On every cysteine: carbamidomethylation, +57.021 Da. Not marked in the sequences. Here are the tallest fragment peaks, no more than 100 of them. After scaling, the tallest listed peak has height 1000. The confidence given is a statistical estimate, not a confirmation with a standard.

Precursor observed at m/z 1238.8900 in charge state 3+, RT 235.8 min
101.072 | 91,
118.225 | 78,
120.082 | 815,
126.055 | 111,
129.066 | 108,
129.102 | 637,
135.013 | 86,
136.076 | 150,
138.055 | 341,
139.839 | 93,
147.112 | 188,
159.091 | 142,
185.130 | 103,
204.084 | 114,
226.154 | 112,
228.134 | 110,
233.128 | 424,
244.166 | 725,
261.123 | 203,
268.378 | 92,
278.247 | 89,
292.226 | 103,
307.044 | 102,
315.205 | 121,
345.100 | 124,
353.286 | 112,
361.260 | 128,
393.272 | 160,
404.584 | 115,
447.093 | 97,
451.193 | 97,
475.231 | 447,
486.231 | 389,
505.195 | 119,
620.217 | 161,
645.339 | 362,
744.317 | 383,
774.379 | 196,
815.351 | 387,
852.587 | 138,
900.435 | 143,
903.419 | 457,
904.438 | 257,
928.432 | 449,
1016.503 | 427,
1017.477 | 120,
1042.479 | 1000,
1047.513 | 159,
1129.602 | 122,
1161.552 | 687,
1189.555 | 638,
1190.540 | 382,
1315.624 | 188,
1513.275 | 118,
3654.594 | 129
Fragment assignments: imm. F = 120.082, y1-H2O+ = 129.102, imm. Y = 136.076, y1+ = 147.112, internal AL = 185.130, y2-H2O+ = 226.154, internal LN = 228.134, internal PY-CO = 233.128, y2+ = 244.166, internal PY = 261.123, y3+ = 315.205, y4+ = 475.231, b4+ = 486.231, internal PYED = 505.195, internal PYEDD = 620.217, y6+ = 645.339, b6+ = 744.317, y7+ = 774.379, b7+ = 815.351, a8+ = 900.435, y8+ = 903.419, b8+ = 928.432, y9+ = 1016.503, b9+ = 1042.479, y10+ = 1129.602, a10+ = 1161.552, b10+ = 1189.555
Interpretation: DRVDEEALNFPYEDDFDNDVDALLEEGLCAPK at M+1
Assignment confidence: 90%
Mods: only the fixed ones; Formula: C160H237N39O61S; Share of listed intensity explained: 72%; Backbone bonds with an ion: 15 of 31; Precursor neutral mass: 3713.648 Da (M+1 peak)

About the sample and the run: Sample from Homo sapiens. Recorded for this sample: material: peripheral blood mononuclear cells; treatment: inflammatory stimulation; extract: nuclear proteins; method: Q Exactive LC-MS/MS. Digestion enzyme: trypsin. Fragmentation: HCD.